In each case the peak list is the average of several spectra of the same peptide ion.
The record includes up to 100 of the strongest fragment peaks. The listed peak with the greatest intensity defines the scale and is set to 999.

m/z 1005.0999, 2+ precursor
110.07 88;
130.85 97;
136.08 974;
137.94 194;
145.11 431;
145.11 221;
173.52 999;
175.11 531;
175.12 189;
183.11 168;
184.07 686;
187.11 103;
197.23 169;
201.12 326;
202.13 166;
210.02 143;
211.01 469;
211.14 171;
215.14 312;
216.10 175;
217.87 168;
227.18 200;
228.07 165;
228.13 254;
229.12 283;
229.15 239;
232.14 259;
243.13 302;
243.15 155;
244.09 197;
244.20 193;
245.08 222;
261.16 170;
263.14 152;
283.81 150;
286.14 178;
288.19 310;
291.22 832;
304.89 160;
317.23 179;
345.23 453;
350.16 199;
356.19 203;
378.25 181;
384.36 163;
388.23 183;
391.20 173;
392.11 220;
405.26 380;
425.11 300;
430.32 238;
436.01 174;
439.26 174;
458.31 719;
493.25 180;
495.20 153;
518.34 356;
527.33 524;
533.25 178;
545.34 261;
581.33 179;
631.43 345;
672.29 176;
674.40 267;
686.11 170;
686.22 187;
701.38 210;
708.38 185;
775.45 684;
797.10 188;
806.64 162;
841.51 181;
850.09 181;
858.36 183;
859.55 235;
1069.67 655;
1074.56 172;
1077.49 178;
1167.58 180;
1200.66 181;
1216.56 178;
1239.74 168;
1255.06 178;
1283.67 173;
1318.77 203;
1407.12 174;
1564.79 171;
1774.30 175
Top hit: (+144.10)-SILSFTFPLLDIINK(+144.10)
Assignment confidence: very strong, 99%
Modifications: an iTRAQ 4-plex tag on the N-terminus and an iTRAQ 4-plex tag on K15 | Explained intensity: 32% | Backbone bonds with an ion: 10 of 14 | Stretches of unproven order: F5-F7, P8-L9, L10-D11
Fragment assignments:
ion	m/z
y(1)	291.22
y(2)	405.26
y(3)	518.34
y(4)	631.43
y(6)	859.55
y(8)	1069.67
b(1)	232.14
b(2)	345.23
b(3)	458.31
b(4)	545.34
y(2)-NH3	388.23
b(4)-H2O	527.33
b(5)-H2O	674.40
b(6)-H2O	775.45
a(2)	317.23
a(3)	430.32
internal PLLD	439.26
internal FTFP	493.25
cleaved tag	145.11

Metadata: The sample originates from Plasmodium falciparum. Note that fragmentation was by HCD.